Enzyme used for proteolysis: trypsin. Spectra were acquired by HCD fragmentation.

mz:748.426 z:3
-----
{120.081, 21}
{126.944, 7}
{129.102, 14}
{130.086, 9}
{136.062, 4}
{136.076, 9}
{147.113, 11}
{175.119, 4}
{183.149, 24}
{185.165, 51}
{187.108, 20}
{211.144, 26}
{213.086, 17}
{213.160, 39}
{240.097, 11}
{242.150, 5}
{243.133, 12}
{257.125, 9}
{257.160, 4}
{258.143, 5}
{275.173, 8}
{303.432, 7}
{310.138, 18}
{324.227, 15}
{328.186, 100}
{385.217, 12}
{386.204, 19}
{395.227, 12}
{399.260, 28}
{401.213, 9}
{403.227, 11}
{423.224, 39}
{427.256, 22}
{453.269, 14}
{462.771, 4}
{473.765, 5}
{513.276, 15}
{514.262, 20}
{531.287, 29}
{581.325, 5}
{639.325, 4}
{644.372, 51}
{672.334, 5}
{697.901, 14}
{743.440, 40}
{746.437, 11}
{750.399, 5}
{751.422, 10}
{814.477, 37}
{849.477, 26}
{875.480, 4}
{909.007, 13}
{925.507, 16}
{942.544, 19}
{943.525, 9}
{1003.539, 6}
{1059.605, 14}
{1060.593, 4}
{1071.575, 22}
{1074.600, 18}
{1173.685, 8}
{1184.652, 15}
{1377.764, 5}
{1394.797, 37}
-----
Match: LVDVPDPLPILEQAVIQQQK (almost certain, 99%)
Mods: none | Chemical formula: C102H171N25O31 | Share of listed intensity explained: 82%
Assigned peaks:
-----
{120.081, 21} unknown
{126.944, 7} unknown
{129.102, 14} y1-H2O
{130.086, 9} y1-NH3
{136.062, 4} unknown
{136.076, 9} unknown
{147.113, 11} y1
{175.119, 4} unknown
{183.149, 24} internal PL-CO
{185.165, 51} a2
{187.108, 20} unknown
{211.144, 26} internal PL
{213.086, 17} internal PD
{213.160, 39} b2
{240.097, 11} unknown
{242.150, 5} internal IQ
{243.133, 12} internal LE
{257.125, 9} internal QQ
{257.160, 4} y2-H2O
{258.143, 5} y2-NH3
{275.173, 8} y2
{303.432, 7} unknown
{310.138, 18} internal PDP
{324.227, 15} internal LPI
{328.186, 100} b3
{385.217, 12} y3-H2O
{386.204, 19} y3-NH3
{395.227, 12} unknown
{399.260, 28} a4
{401.213, 9} unknown
{403.227, 11} y3
{423.224, 39} internal PDPL
{427.256, 22} b4
{453.269, 14} internal PILE
{462.771, 4} unknown
{473.765, 5} unknown
{513.276, 15} y4-H2O
{514.262, 20} y4-NH3
{531.287, 29} y4
{581.325, 5} internal PILEQ
{639.325, 4} unknown
{644.372, 51} y5
{672.334, 5} unknown
{697.901, 14} y12++
{743.440, 40} y6
{746.437, 11} unknown
{750.399, 5} unknown
{751.422, 10} unknown
{814.477, 37} y7
{849.477, 26} b8
{875.480, 4} unknown
{909.007, 13} y16++
{925.507, 16} y8-NH3
{942.544, 19} y8
{943.525, 9} unknown
{1003.539, 6} unknown
{1059.605, 14} b10
{1060.593, 4} unknown
{1071.575, 22} y9
{1074.600, 18} unknown
{1173.685, 8} unknown
{1184.652, 15} y10
{1377.764, 5} y12-NH3
{1394.797, 37} y12
-----